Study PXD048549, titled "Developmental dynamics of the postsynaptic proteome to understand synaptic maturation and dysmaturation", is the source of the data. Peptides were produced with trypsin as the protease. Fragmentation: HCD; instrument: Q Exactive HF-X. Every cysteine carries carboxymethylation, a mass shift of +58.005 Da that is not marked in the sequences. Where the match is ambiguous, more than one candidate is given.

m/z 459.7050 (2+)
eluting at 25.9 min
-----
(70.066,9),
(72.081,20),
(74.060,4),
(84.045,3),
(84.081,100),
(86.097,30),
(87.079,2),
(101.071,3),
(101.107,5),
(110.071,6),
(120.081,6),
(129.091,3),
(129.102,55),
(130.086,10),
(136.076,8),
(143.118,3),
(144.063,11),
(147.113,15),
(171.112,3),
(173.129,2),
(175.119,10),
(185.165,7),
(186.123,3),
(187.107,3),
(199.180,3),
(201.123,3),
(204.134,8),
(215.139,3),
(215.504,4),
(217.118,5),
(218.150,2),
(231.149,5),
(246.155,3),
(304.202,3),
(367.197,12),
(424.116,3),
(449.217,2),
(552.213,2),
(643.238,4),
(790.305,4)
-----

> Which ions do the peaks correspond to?
147.113 -> y1 +K, 204.134 -> y2 +G, 367.197 -> y3 +Y, 643.238 -> y5 +CD, 790.305 -> y6 +F, 552.213 -> b4, 129.102 -> y1-18, 130.086 -> y1-17, 186.123 -> y2-18, 187.107 -> y2-17, 101.107 -> a1, 84.081 -> immonium K-17, 120.081 -> immonium F, 136.076 -> immonium Y

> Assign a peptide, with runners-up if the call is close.
KFCDYGK, 99%

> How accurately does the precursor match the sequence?
m/z (calc) = 459.7049; error = +0.2 ppm.

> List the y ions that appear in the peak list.
y1, y2, y3, y5 and y6.

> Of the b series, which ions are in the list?
b4.

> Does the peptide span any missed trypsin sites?
1 left uncut: after K1.